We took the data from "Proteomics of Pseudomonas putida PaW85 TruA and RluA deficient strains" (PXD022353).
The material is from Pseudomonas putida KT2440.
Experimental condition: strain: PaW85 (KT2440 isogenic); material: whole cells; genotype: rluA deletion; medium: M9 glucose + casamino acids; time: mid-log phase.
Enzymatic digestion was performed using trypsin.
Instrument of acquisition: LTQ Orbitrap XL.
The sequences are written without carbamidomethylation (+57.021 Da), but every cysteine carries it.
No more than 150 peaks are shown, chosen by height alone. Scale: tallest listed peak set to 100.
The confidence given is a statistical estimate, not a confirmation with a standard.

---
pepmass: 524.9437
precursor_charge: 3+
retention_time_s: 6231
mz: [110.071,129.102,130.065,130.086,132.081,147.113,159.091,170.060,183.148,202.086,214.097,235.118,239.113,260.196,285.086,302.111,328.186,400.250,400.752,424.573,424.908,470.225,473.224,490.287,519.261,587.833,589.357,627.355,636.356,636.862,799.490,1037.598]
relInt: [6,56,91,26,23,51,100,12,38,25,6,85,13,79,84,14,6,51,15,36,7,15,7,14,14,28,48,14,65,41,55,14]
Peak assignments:
m/z 110.071: immonium H
m/z 129.102: y1-H2O
m/z 130.086: y1-NH3
m/z 147.113: y1
m/z 159.091: immonium W
m/z 235.118: int. PH
m/z 239.113: int. HT
m/z 260.196: y2
m/z 302.111: b2
m/z 400.250: y7++
m/z 400.752: y7++ isotope
m/z 424.573: y11+++
m/z 424.908: y11+++ isotope
m/z 473.224: int. PHTH
m/z 490.287: y4
m/z 587.833: y10++
m/z 589.357: y5
m/z 627.355: y11-H2O++
m/z 636.356: y11++
m/z 636.862: y11++ isotope
m/z 799.490: y7
m/z 1037.598: y9
Possible peptides:
  WDPHTHPIVTELK (very strong, 99%)
Calculated monoisotopic mass: 1571.8096 Da | Matched intensity: 73% | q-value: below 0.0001 | Species: Pseudomonas putida | Observed mass: 1571.809 Da | Residues the ladder does not order: W1-D2, T5-H6, P7-I8, T10-E11